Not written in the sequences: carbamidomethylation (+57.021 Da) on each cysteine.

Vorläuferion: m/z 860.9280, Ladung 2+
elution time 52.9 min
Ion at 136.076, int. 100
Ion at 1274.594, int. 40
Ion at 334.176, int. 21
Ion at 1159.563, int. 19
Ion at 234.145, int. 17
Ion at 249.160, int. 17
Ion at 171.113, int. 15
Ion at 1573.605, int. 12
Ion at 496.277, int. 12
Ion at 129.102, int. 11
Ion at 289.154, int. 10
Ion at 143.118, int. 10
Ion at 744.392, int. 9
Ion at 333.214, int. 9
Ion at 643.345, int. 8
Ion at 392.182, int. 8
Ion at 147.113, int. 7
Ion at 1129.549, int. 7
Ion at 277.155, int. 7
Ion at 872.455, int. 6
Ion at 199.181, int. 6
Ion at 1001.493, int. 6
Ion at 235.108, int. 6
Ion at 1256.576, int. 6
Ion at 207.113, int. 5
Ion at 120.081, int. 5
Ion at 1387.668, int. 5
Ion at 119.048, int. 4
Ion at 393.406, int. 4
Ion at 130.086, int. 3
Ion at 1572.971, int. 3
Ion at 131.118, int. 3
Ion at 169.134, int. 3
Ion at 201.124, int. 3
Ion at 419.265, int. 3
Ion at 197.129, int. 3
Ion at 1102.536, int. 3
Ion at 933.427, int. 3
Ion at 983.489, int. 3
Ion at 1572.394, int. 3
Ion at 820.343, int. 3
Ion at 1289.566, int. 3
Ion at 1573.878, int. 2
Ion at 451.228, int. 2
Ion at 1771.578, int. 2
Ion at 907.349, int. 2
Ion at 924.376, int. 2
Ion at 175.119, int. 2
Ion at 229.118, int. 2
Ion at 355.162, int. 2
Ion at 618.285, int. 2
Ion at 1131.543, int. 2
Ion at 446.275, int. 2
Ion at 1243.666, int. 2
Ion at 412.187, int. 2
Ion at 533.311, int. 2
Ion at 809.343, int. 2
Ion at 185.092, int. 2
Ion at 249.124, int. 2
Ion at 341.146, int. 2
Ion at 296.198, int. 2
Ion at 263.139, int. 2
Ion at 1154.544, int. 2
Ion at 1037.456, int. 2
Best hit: VAYLDGTEQTFYVSK
How sure: almost certain, 99%
Monoisotopic mass: 1719.8356 Da
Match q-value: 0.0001
From protein: Putative 4.1 G protein (A0A3Q0KDW0)
Location: 45-59
Protein's organism: Schistosoma mansoni
Observed mass: 1719.841 Da
Ion assignments: 147.113: y1+, 234.145: y2+, 333.214: y3+, 496.277: y4+, 643.345: y5+, 744.392: y6+, 872.455: y7+, 1001.493: y8+, 1102.536: y9+, 1159.563: y10+, 1274.594: y11+, 1387.668: y12+, 171.113: b2+, 334.176: b3+, 129.102: y1-H2O+, 130.086: y1-NH3+, 983.489: y8-H2O+, 1256.576: y11-H2O+, 143.118: a2+, 201.124: int LD-CO, 207.113: int AY-CO, 229.118: int LD, 235.108: int AY, 249.124: int TF, 249.160: int YL-CO, 263.139: int YV, 277.155: int YL, 392.182: int YLD, 412.187: int TFY, 120.081: Imm-F, 136.076: Imm-Y

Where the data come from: Organism(s): Schistosoma mansoni. Experimental condition: material: esophageal fragment; time: adult, 45 days after mouse infection. The protease here was trypsin.